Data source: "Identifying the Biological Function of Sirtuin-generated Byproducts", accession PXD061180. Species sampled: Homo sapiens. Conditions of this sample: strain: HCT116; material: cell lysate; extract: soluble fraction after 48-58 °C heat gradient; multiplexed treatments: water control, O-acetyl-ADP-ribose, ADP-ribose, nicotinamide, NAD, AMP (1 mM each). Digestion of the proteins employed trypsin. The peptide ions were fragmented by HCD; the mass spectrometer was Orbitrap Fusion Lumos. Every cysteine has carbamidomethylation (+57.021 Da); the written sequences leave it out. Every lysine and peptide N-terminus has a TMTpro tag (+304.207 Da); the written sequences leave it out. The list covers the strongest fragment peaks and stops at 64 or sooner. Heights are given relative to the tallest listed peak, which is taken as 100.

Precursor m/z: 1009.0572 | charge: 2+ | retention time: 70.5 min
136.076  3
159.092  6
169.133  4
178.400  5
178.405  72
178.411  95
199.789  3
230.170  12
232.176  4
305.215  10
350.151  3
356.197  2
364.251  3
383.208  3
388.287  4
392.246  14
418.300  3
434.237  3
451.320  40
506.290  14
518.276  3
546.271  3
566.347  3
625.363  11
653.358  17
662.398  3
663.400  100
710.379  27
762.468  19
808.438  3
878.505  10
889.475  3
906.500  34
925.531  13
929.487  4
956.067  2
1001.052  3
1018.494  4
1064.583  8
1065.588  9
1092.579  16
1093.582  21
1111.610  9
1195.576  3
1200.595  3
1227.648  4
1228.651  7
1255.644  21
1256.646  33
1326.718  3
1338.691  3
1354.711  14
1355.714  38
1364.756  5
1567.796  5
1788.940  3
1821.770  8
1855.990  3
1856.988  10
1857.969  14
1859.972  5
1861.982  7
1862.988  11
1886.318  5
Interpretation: SNFGPVWYVPDK [0.99]
Calculated mass: 2016.0966 Da
Precursor mass error: +1.6 ppm
Backbone bonds with an ion: 10 of 11
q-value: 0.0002
Source protein: Protein Shroom2 (SHROOM2, Q13796)
Protein positions: 296-307
Order taken from the database: P5-V6
Labelled peaks: 136.076 -> Imm-Y, 159.092 -> Imm-W, 305.215 -> cleaved tag, 350.151 -> WY internal, 364.251 -> a1, 383.208 -> PVW internal, 392.246 -> b1, 451.320 -> y1, 506.290 -> b2, 546.271 -> PVWY internal, 566.347 -> y2, 625.363 -> a3, 653.358 -> b3, 663.400 -> y3, 710.379 -> b4, 762.468 -> y4, 878.505 -> a6, 889.475 -> b6-NH3, 906.500 -> b6, 925.531 -> y5, 1064.583 -> a7, 1065.588 -> a7 M+1, 1092.579 -> b7, 1093.582 -> b7 M+1, 1111.610 -> y6, 1227.648 -> a8, 1255.644 -> b8, 1326.718 -> a9, 1354.711 -> b9, 1364.756 -> y9